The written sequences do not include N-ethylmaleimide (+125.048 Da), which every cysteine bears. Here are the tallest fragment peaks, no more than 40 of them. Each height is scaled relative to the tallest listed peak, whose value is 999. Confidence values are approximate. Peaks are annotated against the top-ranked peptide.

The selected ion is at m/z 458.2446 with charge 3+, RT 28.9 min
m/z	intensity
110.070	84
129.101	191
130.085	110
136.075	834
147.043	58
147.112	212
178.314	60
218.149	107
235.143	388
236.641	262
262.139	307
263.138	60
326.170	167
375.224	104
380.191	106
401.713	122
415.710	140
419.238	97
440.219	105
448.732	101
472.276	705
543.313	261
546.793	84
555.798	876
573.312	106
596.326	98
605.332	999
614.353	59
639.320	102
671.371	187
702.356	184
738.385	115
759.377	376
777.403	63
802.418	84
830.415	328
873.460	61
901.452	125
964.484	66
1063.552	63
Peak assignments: y1 = 147.11 | y2 = 262.14 | y3 = 375.22 | y4 = 472.28 | y4(2+) = 236.64 | y5 = 543.31 | y6 = 614.35 | y7 = 671.37 | y11(2+) = 555.80 | y12(2+) = 605.33 | b2 = 263.14 | b3 = 419.24 | b5 = 573.31 | b6 = 702.36 | b7 = 759.38 | b7(2+) = 380.19 | b8 = 830.42 | b8(2+) = 415.71 | b9 = 901.45 | y1-18 = 129.10 | y1-17 = 130.09 | y11-18(2+) = 546.79 | y12-18(2+) = 596.33 | a2 = 235.14 | a8 = 802.42 | a9 = 873.46 | internal PLD = 326.17 | imm(Y) = 136.08
Possible identities: {"YVRPGEGAAPLDK": "high"}
Modifications: none
Chemical formula: C61H97N17O19
Error: -2.0 ppm
Bond coverage: 11 of 12
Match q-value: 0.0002
Precursor neutral mass: 1371.712 Da
Residues whose order the peaks leave open: P4-G5

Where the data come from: Species in the dataset: Yarrowia lipolytica and Rhodotorula toruloides. Sample conditions: strain: IFO0880; material: cells; method: label-free data-dependent acquisition, Orbitrap Fusion Lumos. The peptides come from proteins digested with trypsin. Fragmentation mode: HCD.